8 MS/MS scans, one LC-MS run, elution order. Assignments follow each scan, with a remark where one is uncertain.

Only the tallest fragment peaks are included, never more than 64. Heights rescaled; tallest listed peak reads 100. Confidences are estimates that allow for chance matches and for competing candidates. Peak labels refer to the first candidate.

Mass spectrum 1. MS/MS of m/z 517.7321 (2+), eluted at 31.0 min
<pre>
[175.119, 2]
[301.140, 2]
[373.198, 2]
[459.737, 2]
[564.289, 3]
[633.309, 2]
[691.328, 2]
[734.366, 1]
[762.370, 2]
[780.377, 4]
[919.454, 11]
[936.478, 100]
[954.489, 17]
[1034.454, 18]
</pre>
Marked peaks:
175.119,y1
373.198,b3-H3PO4
564.289,y6
633.309,y7-H3PO4
691.328,b7-H3PO4
762.370,b8-H3PO4
780.377,y8-H3PO4
1034.454,prec
Shortlist:
1) RFS(+79.97)GGFGAR [0.90]
Bond coverage: 2 of 8

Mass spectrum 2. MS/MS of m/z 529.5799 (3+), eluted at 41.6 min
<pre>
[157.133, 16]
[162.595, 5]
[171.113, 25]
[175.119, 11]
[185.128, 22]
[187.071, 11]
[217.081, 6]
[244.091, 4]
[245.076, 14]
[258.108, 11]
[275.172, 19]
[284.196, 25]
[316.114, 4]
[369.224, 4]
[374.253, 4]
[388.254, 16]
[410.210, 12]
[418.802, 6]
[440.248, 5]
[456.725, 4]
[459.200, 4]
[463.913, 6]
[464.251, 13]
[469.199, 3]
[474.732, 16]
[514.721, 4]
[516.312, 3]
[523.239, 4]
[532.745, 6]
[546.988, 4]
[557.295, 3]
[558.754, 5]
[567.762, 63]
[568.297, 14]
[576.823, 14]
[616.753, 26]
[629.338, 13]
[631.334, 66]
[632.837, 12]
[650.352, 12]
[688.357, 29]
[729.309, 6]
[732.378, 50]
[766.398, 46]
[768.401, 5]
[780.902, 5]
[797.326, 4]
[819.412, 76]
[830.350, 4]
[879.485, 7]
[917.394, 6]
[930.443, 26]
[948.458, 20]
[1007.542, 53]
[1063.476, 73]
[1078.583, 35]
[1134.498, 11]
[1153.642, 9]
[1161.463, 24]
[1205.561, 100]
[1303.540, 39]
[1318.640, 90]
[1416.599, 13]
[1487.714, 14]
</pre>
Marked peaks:
157.133,LA-CO internal
171.113,b2
175.119,y1
185.128,LA internal
187.071,AD internal
217.081,ES internal
245.076,DE internal
258.108,AAD internal
284.196,b3
316.114,ADE internal
374.253,y3
410.210,y8-H3PO4²⁺
459.200,y8²⁺
474.732,y9-H3PO4²⁺
514.721,y9-H2O²⁺
567.762,y11-H3PO4²⁺
616.753,y11²⁺
631.334,y6-H3PO4
729.309,y6
732.378,y7-H3PO4
819.412,y8-H3PO4
830.350,y7
917.394,y8
948.458,y9-H3PO4
1063.476,y10-H3PO4
1161.463,y10
1205.561,y12-H3PO4
1303.540,y12
1318.640,y13-H3PO4
1416.599,y13
Shortlist:
1) GILAADESTGS(+79.97)MAKR [0.99]
Bond coverage: 9 of 14

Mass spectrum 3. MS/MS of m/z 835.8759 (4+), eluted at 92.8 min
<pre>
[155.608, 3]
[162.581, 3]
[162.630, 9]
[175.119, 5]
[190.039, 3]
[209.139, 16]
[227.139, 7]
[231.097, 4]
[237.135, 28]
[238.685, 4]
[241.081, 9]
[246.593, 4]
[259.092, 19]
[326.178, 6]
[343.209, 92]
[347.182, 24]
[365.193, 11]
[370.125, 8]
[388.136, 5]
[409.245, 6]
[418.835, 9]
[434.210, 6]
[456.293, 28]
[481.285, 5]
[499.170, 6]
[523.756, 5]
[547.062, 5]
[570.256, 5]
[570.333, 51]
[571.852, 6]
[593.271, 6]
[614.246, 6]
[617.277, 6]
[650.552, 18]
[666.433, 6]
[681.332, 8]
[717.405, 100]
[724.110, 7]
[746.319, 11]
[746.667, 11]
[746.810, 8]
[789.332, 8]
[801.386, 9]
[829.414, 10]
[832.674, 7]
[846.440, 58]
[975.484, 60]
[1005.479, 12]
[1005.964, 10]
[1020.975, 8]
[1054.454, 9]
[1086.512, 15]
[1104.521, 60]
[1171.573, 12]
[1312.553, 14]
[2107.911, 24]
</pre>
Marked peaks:
175.119,y1
209.139,a2
231.097,EE-CO internal
237.135,b2
241.081,EE-H2O internal
259.092,EE internal
326.178,y3-NH3
343.209,y3
347.182,b3-H2O
365.193,b3
370.125,EEE-H2O internal
388.136,EEE internal
456.293,y4
570.333,y5
571.852,b10²⁺
617.277,b15³⁺
717.405,y6
746.319,y12²⁺
789.332,b19³⁺
829.414,y7-NH3
846.440,y7
975.484,y8
1005.479,b17-H3PO4²⁺
1054.454,b17²⁺
1086.512,y9-H2O
1104.521,y9
1312.553,b21²⁺
2107.911,b17
Shortlist:
1) HVQPAVLLKRS(+79.97)S(+79.97)DEEEEEEEEFNLPAR [0.99]
Bond coverage: 13 of 26; Source protein: Pre-B-cell leukemia transcription factor-interacting protein 1-like isoform X1 (LOC113119971, A0A6P6RK60)

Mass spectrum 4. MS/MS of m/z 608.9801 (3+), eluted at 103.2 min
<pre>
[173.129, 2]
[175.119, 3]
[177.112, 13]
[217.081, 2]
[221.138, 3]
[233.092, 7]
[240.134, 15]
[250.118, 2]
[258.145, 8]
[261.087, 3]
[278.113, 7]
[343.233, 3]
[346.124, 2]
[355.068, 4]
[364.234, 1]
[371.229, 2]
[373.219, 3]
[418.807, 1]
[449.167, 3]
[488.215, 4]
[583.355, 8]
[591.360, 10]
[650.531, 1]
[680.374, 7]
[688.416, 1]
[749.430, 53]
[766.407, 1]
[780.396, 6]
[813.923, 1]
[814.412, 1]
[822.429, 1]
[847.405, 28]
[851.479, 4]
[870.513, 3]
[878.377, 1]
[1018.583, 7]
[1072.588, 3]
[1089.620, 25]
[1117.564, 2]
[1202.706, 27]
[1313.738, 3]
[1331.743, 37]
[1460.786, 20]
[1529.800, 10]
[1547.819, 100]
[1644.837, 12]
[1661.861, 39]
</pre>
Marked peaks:
175.119,y1
217.081,SE internal
250.118,a2
261.087,b2-NH3
278.113,b2
346.124,SEE internal
822.429,y15-H2O²⁺
870.513,y8-NH3
1018.583,y9
1072.588,y10-NH3
1089.620,y10
1202.706,y11
1313.738,y12-H2O
1331.743,y12
1460.786,y13
1529.800,y14-H2O
1547.819,y14
1644.837,y15-NH3
1661.861,y15
Shortlist:
1) YNSEEIAMATVTALRR [0.99]
Bond coverage: 8 of 15; Source protein: Fructose-bisphosphate aldolase (LOC113070062, A0A6P6MRH0)

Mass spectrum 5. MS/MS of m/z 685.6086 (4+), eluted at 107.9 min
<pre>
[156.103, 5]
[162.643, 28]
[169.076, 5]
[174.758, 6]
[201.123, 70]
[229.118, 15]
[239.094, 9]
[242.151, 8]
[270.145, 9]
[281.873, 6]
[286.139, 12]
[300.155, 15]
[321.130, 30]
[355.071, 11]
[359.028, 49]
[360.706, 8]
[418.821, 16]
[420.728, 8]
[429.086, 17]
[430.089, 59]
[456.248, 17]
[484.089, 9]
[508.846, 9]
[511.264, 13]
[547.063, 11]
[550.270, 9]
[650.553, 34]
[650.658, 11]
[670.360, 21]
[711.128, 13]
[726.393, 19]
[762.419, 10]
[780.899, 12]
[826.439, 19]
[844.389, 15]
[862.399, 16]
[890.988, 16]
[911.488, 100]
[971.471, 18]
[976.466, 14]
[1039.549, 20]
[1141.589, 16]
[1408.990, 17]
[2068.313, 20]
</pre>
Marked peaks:
300.155,y5-NH3²⁺
456.248,y8²⁺
726.393,y13²⁺
826.439,y15²⁺
844.389,b9-H2O
862.399,b9
911.488,y8
1039.549,y9
Shortlist:
1) KEGNSSGTTLLEALDAIQPPTRPTDK [0.60]
2) something unlisted [0.40]

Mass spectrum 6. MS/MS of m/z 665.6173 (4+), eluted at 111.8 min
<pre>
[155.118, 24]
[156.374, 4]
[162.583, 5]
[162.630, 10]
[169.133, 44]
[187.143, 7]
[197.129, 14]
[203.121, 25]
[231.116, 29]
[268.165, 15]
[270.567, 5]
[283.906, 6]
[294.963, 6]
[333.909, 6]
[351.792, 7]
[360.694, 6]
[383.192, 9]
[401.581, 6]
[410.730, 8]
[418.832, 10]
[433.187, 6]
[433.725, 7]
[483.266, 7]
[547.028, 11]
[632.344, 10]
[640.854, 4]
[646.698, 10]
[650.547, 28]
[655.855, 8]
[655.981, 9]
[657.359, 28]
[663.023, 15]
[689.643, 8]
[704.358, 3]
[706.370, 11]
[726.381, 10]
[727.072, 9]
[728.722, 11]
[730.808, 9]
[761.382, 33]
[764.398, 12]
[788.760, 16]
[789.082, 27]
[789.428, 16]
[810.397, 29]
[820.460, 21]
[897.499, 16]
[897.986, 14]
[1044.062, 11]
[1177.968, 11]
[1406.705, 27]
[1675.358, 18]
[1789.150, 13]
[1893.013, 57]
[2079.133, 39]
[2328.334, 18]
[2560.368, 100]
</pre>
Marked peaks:
169.133,a2
197.129,b2
268.165,PVA internal
383.192,PVAD internal
410.730,y8²⁺
640.854,y24⁴⁺
706.370,y7-NH3
788.760,y22³⁺
820.460,y8
897.499,y16²⁺
1893.013,y17
2079.133,y19
2560.368,y24
Shortlist:
1) VPVADVSVVDLTC(+57.02)RLSKPASYAAIK [0.90]
Bond coverage: 7 of 24; Source protein: Glyceraldehyde-3-phosphate dehydrogenase (LOC113115749, A0A6P6R1B9)

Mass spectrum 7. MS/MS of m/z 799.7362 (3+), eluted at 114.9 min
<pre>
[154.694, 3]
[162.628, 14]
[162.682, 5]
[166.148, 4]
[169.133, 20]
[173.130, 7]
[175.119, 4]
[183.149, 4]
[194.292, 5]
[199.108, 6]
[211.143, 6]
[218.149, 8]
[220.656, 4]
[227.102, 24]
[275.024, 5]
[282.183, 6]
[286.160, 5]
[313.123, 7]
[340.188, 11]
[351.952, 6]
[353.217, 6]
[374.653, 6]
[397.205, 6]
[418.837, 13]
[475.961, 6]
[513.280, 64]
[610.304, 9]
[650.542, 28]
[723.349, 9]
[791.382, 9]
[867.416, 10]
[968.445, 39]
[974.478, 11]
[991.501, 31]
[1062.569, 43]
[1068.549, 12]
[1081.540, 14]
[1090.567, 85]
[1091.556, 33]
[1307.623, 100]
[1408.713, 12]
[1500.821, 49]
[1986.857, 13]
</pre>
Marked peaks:
199.108,PE-CO internal
218.149,y2
227.102,PE internal
340.188,PEL internal
791.382,b7
867.416,y7
968.445,y8
974.478,b9-NH3
991.501,b9
1062.569,a10
1081.540,y9
1090.567,b10
1307.623,y11
Shortlist:
1) GSQQYRALSVPELTQQMFDAK [0.90]
Bond coverage: 7 of 20

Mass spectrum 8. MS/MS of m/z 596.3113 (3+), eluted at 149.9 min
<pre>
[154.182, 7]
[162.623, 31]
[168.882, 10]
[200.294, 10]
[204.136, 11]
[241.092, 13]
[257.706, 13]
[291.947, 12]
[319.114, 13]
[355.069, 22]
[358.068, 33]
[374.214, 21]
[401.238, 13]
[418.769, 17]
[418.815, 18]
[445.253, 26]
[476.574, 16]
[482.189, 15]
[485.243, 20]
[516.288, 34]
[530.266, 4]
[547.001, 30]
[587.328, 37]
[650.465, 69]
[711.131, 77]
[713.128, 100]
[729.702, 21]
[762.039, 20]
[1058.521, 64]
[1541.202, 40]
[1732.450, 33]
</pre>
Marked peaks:
374.214,y4
445.253,y5
516.288,y6
587.328,y7
1058.521,b11
Shortlist:
1) IPGALS(+79.97)PLSAAAAAAAAAGR [0.70]
2) IPGALSPLS(+79.97)AAAAAAAAAGR [0.20]

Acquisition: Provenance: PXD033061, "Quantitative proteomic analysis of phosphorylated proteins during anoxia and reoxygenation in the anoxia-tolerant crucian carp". Source organism: Carassius carassius. The study asks how protein phosphorylation in the brain and liver of the anoxia-tolerant crucian carp changes during anoxia and reoxygenation. Fish were kept 5 days in normoxia, 5 days in anoxia, or 5 days in anoxia followed by 1 day of reoxygenation, and phosphopeptides were quantified label-free. This deposit holds only brain runs. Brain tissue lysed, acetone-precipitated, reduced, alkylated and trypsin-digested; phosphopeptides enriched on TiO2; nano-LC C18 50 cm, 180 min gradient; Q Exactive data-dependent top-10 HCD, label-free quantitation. Experimental condition: material: brain; extract: phosphopeptides (TiO2 enrichment). Protease: trypsin. Recorded on Q Exactive.